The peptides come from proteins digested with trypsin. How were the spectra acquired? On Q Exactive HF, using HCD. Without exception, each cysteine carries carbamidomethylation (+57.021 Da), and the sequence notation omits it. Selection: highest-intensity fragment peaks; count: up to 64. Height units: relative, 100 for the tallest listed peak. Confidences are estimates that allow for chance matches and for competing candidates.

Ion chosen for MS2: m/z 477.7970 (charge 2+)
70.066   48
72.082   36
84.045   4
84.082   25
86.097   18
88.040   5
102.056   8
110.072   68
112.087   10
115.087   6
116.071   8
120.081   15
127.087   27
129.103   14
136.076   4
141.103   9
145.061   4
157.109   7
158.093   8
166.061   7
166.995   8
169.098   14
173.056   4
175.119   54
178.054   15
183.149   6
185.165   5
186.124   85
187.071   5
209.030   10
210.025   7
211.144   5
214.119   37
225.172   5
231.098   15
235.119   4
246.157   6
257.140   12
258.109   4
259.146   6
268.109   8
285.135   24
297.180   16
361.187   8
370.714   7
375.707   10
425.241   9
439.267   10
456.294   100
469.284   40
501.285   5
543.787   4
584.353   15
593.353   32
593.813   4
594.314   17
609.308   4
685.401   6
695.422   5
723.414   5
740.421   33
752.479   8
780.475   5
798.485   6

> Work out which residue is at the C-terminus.
Residue: arginine (R).

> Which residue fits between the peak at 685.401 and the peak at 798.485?
The two peaks differ by 113.084; this matches leucine or isoleucine (L/I), residue mass 113.084.

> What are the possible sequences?
RLGLSGPVR
Confidence in the match: 98%

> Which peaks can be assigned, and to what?
imm P 70.066 | imm V 72.082 | imm L/I 86.097 | imm R-NH3 112.087 | y1-H2O 157.109 | y1-NH3 158.093 | y1 175.119 | precursor-NH3++ 469.284 | b6 584.353 | y7 685.401 | a8 752.479 | b8 780.475 | y8 798.485

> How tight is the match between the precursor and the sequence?
The calculated m/z equals 477.7958; accordingly, the error equals +2.5 ppm.

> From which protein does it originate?
Putative O-methyltransferase, family 2 (NITINOP_3349, A0A0S4KV89), residues 154 to 162.

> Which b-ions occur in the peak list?
b6 and b8.

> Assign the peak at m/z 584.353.
The identity of the m/z 584.353 peak is b6: the first 6 residues (RLGLSG), charge 1+.